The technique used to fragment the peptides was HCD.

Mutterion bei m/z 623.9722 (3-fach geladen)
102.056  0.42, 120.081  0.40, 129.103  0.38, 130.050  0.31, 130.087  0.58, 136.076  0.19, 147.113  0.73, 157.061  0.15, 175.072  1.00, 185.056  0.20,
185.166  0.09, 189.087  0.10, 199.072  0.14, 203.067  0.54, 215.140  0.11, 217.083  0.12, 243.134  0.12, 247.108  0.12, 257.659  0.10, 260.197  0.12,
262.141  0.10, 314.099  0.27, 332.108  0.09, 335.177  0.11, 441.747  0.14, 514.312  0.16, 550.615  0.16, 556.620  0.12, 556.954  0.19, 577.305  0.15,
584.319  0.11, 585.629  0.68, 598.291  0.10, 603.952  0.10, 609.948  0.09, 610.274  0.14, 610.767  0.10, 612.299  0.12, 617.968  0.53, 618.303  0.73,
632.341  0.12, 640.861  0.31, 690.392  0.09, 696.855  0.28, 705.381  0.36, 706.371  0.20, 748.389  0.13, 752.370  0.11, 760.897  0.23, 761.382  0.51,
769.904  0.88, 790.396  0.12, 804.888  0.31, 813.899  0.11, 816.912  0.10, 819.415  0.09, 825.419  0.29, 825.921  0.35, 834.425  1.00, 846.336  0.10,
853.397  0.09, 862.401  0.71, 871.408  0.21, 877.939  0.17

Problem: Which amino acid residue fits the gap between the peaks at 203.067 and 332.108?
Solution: The residue mass of glutamate (E) is 129.043, which matches the gap of 129.041.

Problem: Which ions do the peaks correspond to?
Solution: 147.113 = y1 +K, 262.141 = y2 +D, 441.747 = y7++, 584.319 = y9++ +RE, 640.861 = y10++ +I, 705.381 = y11++ +E, 769.904 = y12++ +E, 834.425 = y13++ +E, 556.620 = y13+++, 877.939 = y14++ +S, 585.629 = y14+++, 203.067 = b2 +DS, 332.108 = b3 +E, 804.888 = b13++, 862.401 = b14++ +D, 129.103 = y1-H2O, 130.087 = y1-NH3, 632.341 = y10-NH3++, 760.897 = y12-H2O++, 825.419 = y13-H2O++, 185.056 = b2-H2O, 314.099 = b3-H2O, 853.397 = b14-H2O++, 175.072 = a2, 617.968 = precursor-H2O+++, 189.087 = SE-CO internal, 199.072 = SE-H2O internal, 215.140 = EI-CO internal, 217.083 = SE internal, 243.134 = EI internal, 102.056 = E immonium, 120.081 = F immonium, 556.954 = y13+++ 13C, 618.303 = precursor-H2O+++ 13C, 825.921 = y13-H2O++ 13C

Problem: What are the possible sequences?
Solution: DSEEEIREAFRVFDK [confident, 99%]